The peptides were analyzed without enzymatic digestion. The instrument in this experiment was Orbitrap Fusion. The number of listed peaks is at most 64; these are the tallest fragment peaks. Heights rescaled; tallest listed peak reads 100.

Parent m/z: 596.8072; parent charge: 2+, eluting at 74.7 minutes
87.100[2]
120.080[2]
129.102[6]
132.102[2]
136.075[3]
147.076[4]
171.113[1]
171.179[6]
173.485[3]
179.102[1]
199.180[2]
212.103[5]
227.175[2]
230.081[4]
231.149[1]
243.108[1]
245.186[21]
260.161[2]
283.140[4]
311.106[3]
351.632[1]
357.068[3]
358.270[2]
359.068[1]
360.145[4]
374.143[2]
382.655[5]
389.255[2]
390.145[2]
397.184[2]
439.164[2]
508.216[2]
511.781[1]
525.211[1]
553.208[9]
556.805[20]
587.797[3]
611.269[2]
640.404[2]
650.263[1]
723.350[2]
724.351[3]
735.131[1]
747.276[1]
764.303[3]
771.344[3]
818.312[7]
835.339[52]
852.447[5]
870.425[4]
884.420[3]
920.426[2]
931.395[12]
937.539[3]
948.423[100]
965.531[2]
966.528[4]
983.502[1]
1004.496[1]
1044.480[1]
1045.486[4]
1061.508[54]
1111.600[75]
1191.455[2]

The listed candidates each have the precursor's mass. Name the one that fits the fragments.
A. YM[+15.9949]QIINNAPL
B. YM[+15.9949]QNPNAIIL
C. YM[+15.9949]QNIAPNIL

B
A count of matched b and y ions gives 4 for A, 12 for B and 8 for C.

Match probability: 0.99
Assignments: 132.102 y(1); 245.186 y(2); 358.270 y(3); 640.404 y(6); 311.106 b(2); 439.164 b(3); 553.208 b(4); 650.263 b(5); 764.303 b(6); 835.339 b(7); 948.423 b(8); 1061.508 b(9); 227.175 y(2)-H2O; 747.276 b(6)-NH3; 771.344 b(7)-CH4SO; 818.312 b(7)-NH3; 884.420 b(8)-CH4SO; 931.395 b(8)-NH3; 1044.480 b(9)-NH3; 525.211 a(4); 920.426 a(8); 587.797 parent-H2O++; 212.103 NP internal; 243.108 QN internal; 283.140 PNA internal; 390.145 M[+15.9949]QN internal; 397.184 NPNA internal; 136.075 Y immonium